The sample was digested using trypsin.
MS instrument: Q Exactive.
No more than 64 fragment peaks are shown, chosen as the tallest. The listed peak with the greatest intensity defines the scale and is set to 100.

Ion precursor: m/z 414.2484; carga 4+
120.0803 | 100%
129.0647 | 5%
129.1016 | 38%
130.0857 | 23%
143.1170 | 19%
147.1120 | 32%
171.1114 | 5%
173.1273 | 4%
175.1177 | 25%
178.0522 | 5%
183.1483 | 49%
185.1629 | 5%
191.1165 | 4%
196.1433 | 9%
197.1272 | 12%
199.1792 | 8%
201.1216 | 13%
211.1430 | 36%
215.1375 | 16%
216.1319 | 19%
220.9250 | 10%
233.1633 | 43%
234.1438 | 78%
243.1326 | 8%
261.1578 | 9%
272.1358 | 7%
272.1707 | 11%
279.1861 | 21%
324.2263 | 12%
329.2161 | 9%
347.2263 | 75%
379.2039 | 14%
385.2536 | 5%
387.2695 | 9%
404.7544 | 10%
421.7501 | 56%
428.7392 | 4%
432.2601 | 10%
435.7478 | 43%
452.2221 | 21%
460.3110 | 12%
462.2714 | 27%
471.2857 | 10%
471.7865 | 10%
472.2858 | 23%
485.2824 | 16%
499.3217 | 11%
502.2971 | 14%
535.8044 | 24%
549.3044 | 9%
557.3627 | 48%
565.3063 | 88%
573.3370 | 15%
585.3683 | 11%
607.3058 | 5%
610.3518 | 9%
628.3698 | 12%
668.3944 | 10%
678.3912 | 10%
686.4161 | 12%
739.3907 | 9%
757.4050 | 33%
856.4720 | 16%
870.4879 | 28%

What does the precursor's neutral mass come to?
The value is 1652.964 Da, the product of (m/z − 1.00728) and 4.

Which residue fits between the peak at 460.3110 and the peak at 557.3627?
Here the gap is 97.0517, a match for proline (P) with its residue mass of 97.0528.

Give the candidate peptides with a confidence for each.
KKELEEIVQPIISK
Chance of being right: 0.99

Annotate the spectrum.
[(129.1016, "b2 2+"), (130.0857, "y1-NH3"), (147.1120, "y1"), (173.1273, "int. IS-CO"), (183.1483, "int. PI-CO"), (201.1216, "int. IS"), (211.1430, "int. PI"), (215.1375, "int. EL-CO"), (216.1319, "y2-H2O"), (234.1438, "y2"), (243.1326, "int. EL"), (279.1861, "y5 2+"), (324.2263, "int. PII"), (329.2161, "y3-H2O"), (347.2263, "y3"), (379.2039, "b6 2+"), (435.7478, "b7 2+"), (460.3110, "y4"), (485.2824, "b8 2+"), (499.3217, "b4"), (557.3627, "y5"), (610.3518, "b5-H2O"), (668.3944, "y6-NH3"), (739.3907, "b6-H2O"), (757.4050, "b6"), (870.4879, "b7")]

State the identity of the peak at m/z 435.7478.
m/z 435.7478 corresponds to b7 2+, i.e. the first 7 residues (KKELEEI), charge 2+.

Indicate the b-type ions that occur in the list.
b2, b4, b6, b7 and b8.

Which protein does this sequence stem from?
Endoplasmic reticulum chaperone BiP (HSPA5, P11021, Homo sapiens), residues 620 to 633 (not unique: other genes encoding it, 1).

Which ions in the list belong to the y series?
y1, y2, y3, y4 and y5.